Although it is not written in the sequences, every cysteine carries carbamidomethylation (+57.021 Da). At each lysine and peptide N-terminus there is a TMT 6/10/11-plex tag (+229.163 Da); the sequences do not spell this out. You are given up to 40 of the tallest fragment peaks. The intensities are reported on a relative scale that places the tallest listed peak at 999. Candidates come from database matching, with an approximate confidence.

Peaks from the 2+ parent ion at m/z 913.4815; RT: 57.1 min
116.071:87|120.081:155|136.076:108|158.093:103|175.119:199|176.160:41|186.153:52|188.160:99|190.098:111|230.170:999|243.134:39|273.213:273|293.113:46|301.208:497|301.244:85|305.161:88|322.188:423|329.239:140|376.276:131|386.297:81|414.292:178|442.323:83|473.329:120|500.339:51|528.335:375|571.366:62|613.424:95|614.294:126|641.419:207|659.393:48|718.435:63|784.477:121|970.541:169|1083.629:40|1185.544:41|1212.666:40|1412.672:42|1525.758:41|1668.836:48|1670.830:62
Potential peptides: {"ALNLE(me)EGIEYEFR": "90%"}
Mods: methylation on E5 | Elemental formula: C80[13C]4H129N18[15N]O26 | Theoretical neutral mass: 1824.9461 Da | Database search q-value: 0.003 | Protein match: Titin (Ttn, A2ASS6) | Organism: Mus musculus | Precursor neutral mass: 1824.948 Da | Order not shown by the fragments: E6-G7, Y10-E11
Ion assignments: 230.170 [cleaved tag] | 301.208 [b1+] | 322.188 [y2+] | 528.335 [b3+] | 273.213 [a1+] | 641.419 [b4+] | 175.119 [y1+] | 414.292 [b2+] | 970.541 [b7+] | 120.081 [imm. F] | 614.294 [y4+] | 784.477 [b5+] | 136.076 [imm. Y] | 158.093 [y1-NH3+] | 613.424 [a4+] | 305.161 [y2-NH3+] | 386.297 [a2+] | 500.339 [a3+] | 293.113 [int. EY] | 1412.672 [y11+] | 1185.544 [y9+] | 1525.758 [y12+] | 1212.666 [b9+] | 1083.629 [b8+] | 243.134 [int. IE]

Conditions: The biological material was derived from Mus musculus. The sample: strain: C57BL/6 background; material: tibialis anterior muscle; health: mixed: healthy and Duchenne muscular dystrophy models; time: 80 weeks of age; multiplexed genotypes: wild type, mdx, mdx52 (3 mice each); fraction: IEF fraction 37. Digestion of the proteins employed trypsin. Precursors were fragmented using HCD; instrument: Q Exactive.